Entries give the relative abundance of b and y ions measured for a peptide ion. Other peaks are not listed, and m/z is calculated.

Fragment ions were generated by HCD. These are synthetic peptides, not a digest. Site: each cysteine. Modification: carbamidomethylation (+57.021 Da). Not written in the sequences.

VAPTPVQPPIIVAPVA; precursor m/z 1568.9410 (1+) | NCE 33
171.113[7] b2, 268.166[10] b3,
286.176[13] y3, 357.213[7] y4,
369.213[9] b4, 466.266[10] b5,
565.334[6] b6, 569.366[1] y6,
693.393[36] b7, 779.503[1] y8,
790.446[9] b8, 876.555[100] y9,
887.499[2] b9, 1000.583[7] b10,
1004.614[2] y10, 1113.667[11] b11,
1200.735[2] y12, 1212.735[3] b12,
1283.772[2] b13, 1398.836[1] y14

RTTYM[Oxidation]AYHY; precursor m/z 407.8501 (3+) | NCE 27
182.081[100] y1, 258.156[6] b2,
261.637[1] b4^2+, 277.124[1] y4^2+,
319.140[51] y2, 335.155[5] b5^2+,
350.642[3] y5^2+, 359.204[75] b3,
482.203[17] y3, 522.267[92] b4,
553.241[39] y4, 669.302[5] b5,
700.276[26] y5

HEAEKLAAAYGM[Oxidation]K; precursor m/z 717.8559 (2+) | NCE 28
147.113[6] y1, 267.109[100] b2,
294.148[9] y2, 338.146[15] b3,
351.170[20] y3, 467.188[24] b4,
514.233[18] y4, 542.775[2] b10^2+,
549.287[1] y10^2+, 571.285[4] b11^2+,
584.805[2] y11^2+, 585.270[13] y5,
595.283[17] b5, 644.803[9] b12^2+,
649.326[29] y12^2+, 656.307[16] y6,
708.367[13] b6, 727.344[25] y7,
779.405[16] b7, 840.428[21] y8,
850.442[12] b8, 921.479[14] b9,
968.523[13] y9, 1084.542[14] b10,
1097.566[11] y10, 1141.564[6] b11,
1168.603[51] y11, 1288.599[2] b12,
1297.646[11] y12

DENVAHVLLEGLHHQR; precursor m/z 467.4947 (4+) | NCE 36
175.119[27] y1, 220.622[11] y3^2+,
245.077[39] b2, 289.151[56] y4^2+,
303.178[34] y2, 345.693[6] y5^2+,
359.120[9] b3, 374.204[35] y6^2+,
438.725[27] y7^2+, 440.236[100] y3,
446.918[36] y11^3+, 470.597[17] y12^3+,
495.267[51] y8^2+, 496.264[7] b9^2+,
503.620[6] y13^3+, 541.634[6] y14^3+,
551.809[61] y9^2+, 577.295[60] y4,
601.344[44] y10^2+, 669.873[20] y11^2+,
690.379[8] y5, 705.392[11] y12^2+,
747.401[51] y6, 876.443[49] y7,
989.528[34] y8, 991.521[2] b9,
1102.612[37] y9, 1201.680[13] y10

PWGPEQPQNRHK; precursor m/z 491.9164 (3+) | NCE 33
147.113[14] y1, 284.139[34] b2,
284.172[6] y2, 341.161[12] b3,
390.217[21] y6^2+, 438.214[4] b4,
440.273[3] y3, 454.246[9] y7^2+,
554.316[11] y4, 567.294[30] y9^2+,
595.805[100] y10^2+, 664.318[6] b11^2+,
682.374[8] y5, 688.845[56] y11^2+,
695.315[6] b6, 779.427[74] y6,
907.486[9] y7, 1036.528[4] y8

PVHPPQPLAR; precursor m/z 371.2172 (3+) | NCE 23
175.119[12] y1, 197.128[3] b2,
228.650[19] y4^2+, 246.156[4] y2,
328.679[62] b6^2+, 334.187[21] b3,
341.206[4] y6^2+, 359.240[5] y3,
377.206[2] b7^2+, 389.732[43] y7^2+,
431.240[5] b4, 456.293[100] y4,
458.262[2] y8^2+, 507.796[7] y9^2+,
528.293[9] b5, 584.352[2] y5,
656.352[9] b6, 681.404[2] y6,
778.457[5] y7

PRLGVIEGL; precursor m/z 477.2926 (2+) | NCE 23
132.102[37] y1, 189.123[74] y2,
254.161[7] b2, 318.166[17] y3,
318.713[7] b6^2+, 383.235[34] b7^2+,
411.745[30] b8^2+, 431.250[7] y4,
523.335[40] b5, 636.419[75] b6,
700.424[4] y7, 765.462[100] b7,
822.483[48] b8

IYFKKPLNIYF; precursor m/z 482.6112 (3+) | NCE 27
166.086[100] y1, 277.155[40] b2,
329.150[13] y2, 424.223[3] b3,
502.800[16] b8^2+, 511.805[1] y8^2+,
552.318[1] b4, 559.342[15] b9^2+,
585.340[9] y9^2+, 640.874[8] b10^2+,
666.871[11] y10^2+, 680.413[2] b5,
766.413[1] y6, 777.466[2] b6,
890.550[2] b7, 894.508[1] y7,
1004.593[53] b8, 1022.603[1] y8,
1117.677[2] b9, 1169.672[2] y9

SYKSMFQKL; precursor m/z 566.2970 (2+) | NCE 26
132.102[8] y1, 251.103[26] b2,
260.197[63] y2, 379.198[11] b3,
388.255[10] y3, 436.702[3] b7^2+,
441.249[89] y7^2+, 466.230[17] b4,
500.750[13] b8^2+, 522.781[23] y8^2+,
535.324[20] y4, 597.270[22] b5,
666.364[18] y5, 744.339[29] b6,
753.396[100] y6, 872.397[57] b7,
881.491[68] y7, 1000.492[9] b8

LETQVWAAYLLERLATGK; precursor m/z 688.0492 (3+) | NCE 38
147.113[62] y1, 204.134[27] y2,
243.134[100] b2, 305.182[58] y3,
376.219[31] y4, 489.303[22] y5,
582.343[31] y10^2+, 617.861[35] y11^2+,
653.380[35] y12^2+, 746.420[38] y13^2+,
774.447[49] y7, 887.531[69] y8,
1000.615[51] y9, 1163.678[37] y10,
1234.715[45] y11, 1305.753[52] y12,
1491.832[23] y13

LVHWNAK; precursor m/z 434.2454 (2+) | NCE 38
147.113[100] y1, 218.150[24] y2,
328.169[63] y5^2+, 332.193[40] y3,
350.219[24] b3, 377.703[11] y6^2+,
518.272[61] y4, 655.331[36] y5

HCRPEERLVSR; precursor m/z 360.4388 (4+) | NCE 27
175.119[3] y1, 181.113[1] y3^2+,
227.603[7] b3^2+, 237.655[1] y4^2+,
262.151[12] y2, 298.097[3] b2,
315.706[5] y5^2+, 322.484[5] b7^3+,
329.186[4] y8^3+, 340.650[4] b5^2+,
361.219[3] y3, 380.227[25] y6^2+,
381.219[8] y9^3+, 393.201[1] b9^3+,
405.172[2] b6^2+, 422.212[1] b10^3+,
434.563[100] y10^3+, 444.749[5] y7^2+,
454.198[1] b3, 474.303[6] y4,
493.275[23] y8^2+, 589.298[1] b9^2+,
809.336[1] b6

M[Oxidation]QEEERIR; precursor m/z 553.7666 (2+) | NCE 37
175.119[100] y1, 276.101[12] b2,
287.177[39] y4^2+, 288.203[31] y2,
351.698[35] y5^2+, 405.144[6] b3,
416.220[17] y6^2+, 444.304[15] y3,
480.249[50] y7^2+, 573.347[15] y4,
702.389[5] y5, 819.330[5] b6,
831.432[26] y6